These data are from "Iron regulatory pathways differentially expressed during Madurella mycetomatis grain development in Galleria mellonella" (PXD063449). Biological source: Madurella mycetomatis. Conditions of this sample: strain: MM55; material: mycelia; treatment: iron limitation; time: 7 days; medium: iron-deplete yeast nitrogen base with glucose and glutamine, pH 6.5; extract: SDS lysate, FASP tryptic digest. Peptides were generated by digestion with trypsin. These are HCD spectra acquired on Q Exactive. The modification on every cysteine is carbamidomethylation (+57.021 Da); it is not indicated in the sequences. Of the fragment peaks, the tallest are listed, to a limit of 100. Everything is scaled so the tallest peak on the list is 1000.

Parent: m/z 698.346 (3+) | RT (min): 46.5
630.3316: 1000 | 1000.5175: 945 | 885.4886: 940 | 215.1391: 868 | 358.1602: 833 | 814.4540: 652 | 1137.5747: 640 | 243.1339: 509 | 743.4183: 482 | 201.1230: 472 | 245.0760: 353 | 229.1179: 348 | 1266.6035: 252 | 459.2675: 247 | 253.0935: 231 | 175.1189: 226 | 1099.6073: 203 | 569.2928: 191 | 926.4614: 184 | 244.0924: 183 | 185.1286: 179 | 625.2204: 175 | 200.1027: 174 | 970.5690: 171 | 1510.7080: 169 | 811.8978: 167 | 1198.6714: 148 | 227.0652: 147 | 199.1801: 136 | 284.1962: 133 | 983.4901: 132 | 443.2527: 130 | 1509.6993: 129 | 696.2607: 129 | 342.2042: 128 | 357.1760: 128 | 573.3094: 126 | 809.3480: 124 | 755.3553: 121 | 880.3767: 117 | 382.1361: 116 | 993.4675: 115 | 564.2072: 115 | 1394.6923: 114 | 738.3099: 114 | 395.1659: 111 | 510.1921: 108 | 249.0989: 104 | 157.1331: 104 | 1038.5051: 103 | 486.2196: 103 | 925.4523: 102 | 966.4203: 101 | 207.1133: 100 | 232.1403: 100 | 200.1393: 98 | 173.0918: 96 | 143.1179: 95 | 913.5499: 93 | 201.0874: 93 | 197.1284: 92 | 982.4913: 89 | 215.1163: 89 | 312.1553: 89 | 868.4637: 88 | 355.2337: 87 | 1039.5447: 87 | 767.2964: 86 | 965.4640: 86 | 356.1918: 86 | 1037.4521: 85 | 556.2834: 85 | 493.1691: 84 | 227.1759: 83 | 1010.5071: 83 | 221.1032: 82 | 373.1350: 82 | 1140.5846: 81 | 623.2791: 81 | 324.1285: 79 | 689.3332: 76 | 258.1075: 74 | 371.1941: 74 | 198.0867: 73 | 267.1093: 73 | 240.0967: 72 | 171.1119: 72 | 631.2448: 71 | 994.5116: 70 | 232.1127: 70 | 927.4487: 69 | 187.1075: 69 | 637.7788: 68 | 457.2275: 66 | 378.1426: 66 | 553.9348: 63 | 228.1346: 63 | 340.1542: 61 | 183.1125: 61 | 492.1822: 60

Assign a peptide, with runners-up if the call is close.
  IEDIIDQEHDAALGNGGLGR, 99%

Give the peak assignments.
175.1189 → y1 +R
232.1403 → y2 +G
459.2675 → y5 +GGL
573.3094 → y6 +N
630.3316 → y7 +G
743.4183 → y8 +L
814.4540 → y9 +A
885.4886 → y10 +A
443.2527 → y10++
1000.5175 → y11 +D
1137.5747 → y12 +H
569.2928 → y12++
1509.6993 → y15 +DQE
755.3553 → y15++
811.8978 → y16++ +I
243.1339 → b2 +IE
358.1602 → b3 +D
215.1163 → y2-NH3
556.2834 → y6-NH3
868.4637 → y10-NH3
983.4901 → y11-NH3
689.3332 → y14-NH3++
340.1542 → b3-H2O
215.1391 → a2
143.1179 → int LG-CO
157.1331 → int AL-CO
171.1119 → int LG
185.1286 → int AL
199.1801 → int II-CO
201.1230 → int DI-CO
227.0652 → int ED-H2O
227.1759 → int II
228.1346 → int GGL
229.1179 → int DI
240.0967 → int QE-H2O
244.0924 → int DQ
245.0760 → int ED
249.0989 → int EH-H2O
253.0935 → int HD
258.1075 → int QE
267.1093 → int EH
324.1285 → int HDA
342.2042 → int DII
356.1918 → int ALGN
357.1760 → int IDQ
371.1941 → int DAAL
373.1350 → int DQE
382.1361 → int EHD
395.1659 → int QEH
457.2275 → int DIID
486.2196 → int IDQE
510.1921 → int DQEH
1510.7080 → y15 isotope